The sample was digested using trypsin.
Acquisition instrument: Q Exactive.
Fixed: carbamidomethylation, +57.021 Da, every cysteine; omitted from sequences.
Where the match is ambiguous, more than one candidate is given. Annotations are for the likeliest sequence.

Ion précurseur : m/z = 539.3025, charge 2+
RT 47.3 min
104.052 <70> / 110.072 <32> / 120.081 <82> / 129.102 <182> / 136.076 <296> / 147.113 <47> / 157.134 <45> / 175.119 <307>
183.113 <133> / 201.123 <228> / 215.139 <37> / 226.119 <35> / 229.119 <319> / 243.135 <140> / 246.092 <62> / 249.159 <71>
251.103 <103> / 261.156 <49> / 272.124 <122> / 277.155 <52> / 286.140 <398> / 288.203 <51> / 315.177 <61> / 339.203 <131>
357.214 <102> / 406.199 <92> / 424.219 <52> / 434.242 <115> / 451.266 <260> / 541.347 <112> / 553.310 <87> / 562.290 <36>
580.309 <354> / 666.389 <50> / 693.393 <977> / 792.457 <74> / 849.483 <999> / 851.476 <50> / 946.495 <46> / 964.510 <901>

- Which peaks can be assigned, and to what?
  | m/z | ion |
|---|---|
| 849.48 | y7 |
| 693.39 | y5 |
| 964.51 | y8 |
| 286.14 | b3 |
| 580.31 | y4 |
| 229.12 | b2 |
| 175.12 | y1 |
| 136.08 | immonium Y |
| 451.27 | y3 |
| 201.12 | a2 |
| 243.14 | int(IE) |
| 272.12 | int(DGV) |
| 434.24 | y3-NH3 |
| 406.20 | int(IEY) |
| 792.46 | y6 |
| 249.16 | int(YI-CO) |
| 277.16 | int(YI) |
| 288.20 | y2 |
| 946.50 | y8-H2O |
| 215.14 | int(IE-CO) |

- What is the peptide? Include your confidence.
  IDGVIEYIR (confidence 99%)